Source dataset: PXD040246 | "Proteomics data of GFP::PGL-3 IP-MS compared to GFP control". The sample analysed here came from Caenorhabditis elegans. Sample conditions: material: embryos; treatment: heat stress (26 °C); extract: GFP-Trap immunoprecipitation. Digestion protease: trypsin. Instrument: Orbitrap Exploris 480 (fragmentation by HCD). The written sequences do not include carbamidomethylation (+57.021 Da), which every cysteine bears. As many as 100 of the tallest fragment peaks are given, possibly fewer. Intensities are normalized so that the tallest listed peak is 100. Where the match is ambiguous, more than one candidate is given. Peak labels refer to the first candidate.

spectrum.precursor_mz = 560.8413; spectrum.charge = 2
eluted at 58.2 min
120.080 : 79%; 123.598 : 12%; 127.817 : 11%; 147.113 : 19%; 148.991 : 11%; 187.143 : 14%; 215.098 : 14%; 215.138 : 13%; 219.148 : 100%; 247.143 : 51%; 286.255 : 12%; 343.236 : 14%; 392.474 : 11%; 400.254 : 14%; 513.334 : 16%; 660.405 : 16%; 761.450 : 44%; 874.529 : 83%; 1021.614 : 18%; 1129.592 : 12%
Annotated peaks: 120.080 (F immonium); 147.113 (y1); 187.143 (int. LT-CO); 215.138 (int. LT); 219.148 (a2); 247.143 (b2); 343.236 (y3); 400.254 (y4); 513.334 (y5); 660.405 (y6); 761.450 (y7); 874.529 (y8); 1021.614 (y9)
Top hit: VFLTFLGPVK [very high, 99%]
Monoisotopic mass: 1119.6692 Da | Error: -1.0 ppm | Matched intensity: 85% | Bond coverage: 8 of 9 | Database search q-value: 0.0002 | From protein: FBA_2 domain-containing protein (CELE_K12H6.7, Q9N5G8)